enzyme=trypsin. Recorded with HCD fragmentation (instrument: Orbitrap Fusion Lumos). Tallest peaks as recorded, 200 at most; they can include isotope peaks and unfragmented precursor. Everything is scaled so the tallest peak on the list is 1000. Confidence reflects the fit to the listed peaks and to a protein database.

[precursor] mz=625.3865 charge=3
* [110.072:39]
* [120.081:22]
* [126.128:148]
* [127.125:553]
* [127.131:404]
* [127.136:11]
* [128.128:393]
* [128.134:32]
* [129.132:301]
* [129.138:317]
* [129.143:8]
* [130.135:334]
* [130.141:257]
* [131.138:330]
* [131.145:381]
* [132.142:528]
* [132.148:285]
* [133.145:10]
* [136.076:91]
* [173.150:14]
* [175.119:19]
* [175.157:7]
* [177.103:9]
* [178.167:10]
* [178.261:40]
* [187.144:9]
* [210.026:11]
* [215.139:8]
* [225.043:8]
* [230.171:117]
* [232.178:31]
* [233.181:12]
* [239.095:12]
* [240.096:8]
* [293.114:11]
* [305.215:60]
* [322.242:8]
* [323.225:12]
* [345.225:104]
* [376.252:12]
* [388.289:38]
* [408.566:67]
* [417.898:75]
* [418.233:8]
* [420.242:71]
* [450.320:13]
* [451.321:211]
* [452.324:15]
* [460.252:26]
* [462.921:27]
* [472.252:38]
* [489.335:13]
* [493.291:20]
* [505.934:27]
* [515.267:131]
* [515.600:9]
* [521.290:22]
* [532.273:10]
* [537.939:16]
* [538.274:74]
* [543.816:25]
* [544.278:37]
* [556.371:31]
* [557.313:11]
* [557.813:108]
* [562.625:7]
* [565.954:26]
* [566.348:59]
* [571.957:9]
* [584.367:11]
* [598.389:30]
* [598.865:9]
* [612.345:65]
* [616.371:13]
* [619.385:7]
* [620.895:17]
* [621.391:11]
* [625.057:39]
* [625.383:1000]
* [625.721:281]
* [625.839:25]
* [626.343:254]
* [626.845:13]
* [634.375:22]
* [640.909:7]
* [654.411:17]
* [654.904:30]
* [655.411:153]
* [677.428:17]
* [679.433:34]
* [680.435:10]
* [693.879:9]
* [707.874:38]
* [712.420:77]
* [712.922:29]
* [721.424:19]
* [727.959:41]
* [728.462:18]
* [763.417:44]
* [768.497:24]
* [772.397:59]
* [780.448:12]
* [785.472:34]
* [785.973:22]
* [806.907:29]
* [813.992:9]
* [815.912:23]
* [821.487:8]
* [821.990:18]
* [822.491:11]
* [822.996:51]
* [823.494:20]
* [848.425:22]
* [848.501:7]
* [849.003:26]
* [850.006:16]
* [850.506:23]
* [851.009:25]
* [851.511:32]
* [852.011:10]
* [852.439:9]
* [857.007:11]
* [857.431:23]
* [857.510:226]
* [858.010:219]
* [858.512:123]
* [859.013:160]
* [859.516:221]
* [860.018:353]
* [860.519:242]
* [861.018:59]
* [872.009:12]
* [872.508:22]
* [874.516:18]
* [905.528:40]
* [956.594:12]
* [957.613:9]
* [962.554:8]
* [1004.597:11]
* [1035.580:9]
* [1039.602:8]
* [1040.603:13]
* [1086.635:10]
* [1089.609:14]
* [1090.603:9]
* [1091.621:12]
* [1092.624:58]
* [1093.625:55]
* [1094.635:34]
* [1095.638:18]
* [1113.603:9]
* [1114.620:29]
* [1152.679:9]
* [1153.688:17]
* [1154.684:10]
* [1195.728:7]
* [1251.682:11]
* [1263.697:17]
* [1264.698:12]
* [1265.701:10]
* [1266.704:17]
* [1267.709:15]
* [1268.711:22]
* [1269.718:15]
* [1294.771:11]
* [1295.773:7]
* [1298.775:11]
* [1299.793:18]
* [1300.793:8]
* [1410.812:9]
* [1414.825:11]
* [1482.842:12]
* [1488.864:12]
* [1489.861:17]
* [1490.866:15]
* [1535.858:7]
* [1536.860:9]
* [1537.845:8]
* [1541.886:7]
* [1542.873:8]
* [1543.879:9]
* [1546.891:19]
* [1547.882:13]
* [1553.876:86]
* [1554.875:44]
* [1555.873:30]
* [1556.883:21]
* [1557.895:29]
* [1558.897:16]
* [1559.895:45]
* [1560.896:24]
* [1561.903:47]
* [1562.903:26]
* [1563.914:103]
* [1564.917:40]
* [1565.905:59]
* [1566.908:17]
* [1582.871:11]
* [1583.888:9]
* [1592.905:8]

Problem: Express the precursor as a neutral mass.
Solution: Evaluating 3 × (m/z − 1.00728) gives 1873.138 Da.

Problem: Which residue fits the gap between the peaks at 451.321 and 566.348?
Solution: The distance between the peaks is 115.027, which fits the residue mass of aspartate (D), 115.027.

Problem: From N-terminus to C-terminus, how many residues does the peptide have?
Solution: It contains 8 residues.

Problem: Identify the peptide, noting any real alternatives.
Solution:
  (+304.21)-DTLEK(+304.21)IDK(+304.21) | near certain, 99%

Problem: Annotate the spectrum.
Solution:
ion	m/z
y1	451.321
y2	566.348
y3	679.433
y4 2+	556.371
y5 2+	620.895
y7 2+	727.959
b1	420.242
b2	521.290
b3	634.375
b4	763.417
b5	1195.728
b6 2+	654.904
b7 2+	712.420
a2	493.291
p-H2O 3+	619.385
p 3+	625.383
cleaved tag	305.215
tag reporter	126.128
tag reporter	127.125
tag reporter	127.131
tag reporter	127.136
tag reporter	128.128
tag reporter	128.134
tag reporter	129.132
tag reporter	129.138
tag reporter	129.143
tag reporter	130.135
tag reporter	130.141
tag reporter	131.138
tag reporter	131.145
tag reporter	132.142
tag reporter	132.148
tag reporter	133.145
y1 M+1	452.324
y5 2+ M+1	621.391
p 3+ M+1	625.721
y3 M+1	680.435
b7 2+ M+1	712.922
y7 2+ M+1	728.462
Probable co-eluting peptide: (+304.21)-IRPGEQEHYESTIGFK(+304.21) (4+), giving y2 598.389, y3 655.411, y4 768.497, b7 1114.620, b8 1251.682